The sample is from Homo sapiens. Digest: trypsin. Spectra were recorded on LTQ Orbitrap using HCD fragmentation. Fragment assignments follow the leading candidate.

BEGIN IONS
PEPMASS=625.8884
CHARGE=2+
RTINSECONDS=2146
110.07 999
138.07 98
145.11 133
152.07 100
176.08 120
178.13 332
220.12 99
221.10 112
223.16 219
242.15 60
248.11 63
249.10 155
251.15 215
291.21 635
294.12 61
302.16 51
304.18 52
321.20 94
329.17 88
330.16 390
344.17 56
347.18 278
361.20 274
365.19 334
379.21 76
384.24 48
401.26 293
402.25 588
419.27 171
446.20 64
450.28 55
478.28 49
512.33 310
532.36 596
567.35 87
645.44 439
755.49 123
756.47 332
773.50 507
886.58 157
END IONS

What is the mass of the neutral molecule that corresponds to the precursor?
1249.762 Da = 2 × (m/z − 1.00728).

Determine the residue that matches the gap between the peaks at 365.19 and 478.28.
The distance between the peaks is 113.09, which fits the residue mass of leucine or isoleucine (L/I), 113.08.

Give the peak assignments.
{"Imm-H": 110.07, "cleaved tag": 145.11, "int HI-CO": 223.16, "int IQ": 242.15, "int HI": 251.15, "y1": 291.21, "b3-H2O": 347.18, "b3": 365.19, "int QHI": 379.21, "y2-H2O": 401.26, "y2-NH3": 402.25, "y2": 419.27, "a4": 450.28, "b4": 478.28, "y7^2": 512.33, "y3": 532.36, "y4": 645.44, "y5-NH3": 756.47, "y5": 773.50, "y6": 886.58}

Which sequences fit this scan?
VQHIQLLQK(itraq4)
Est. probability: 99%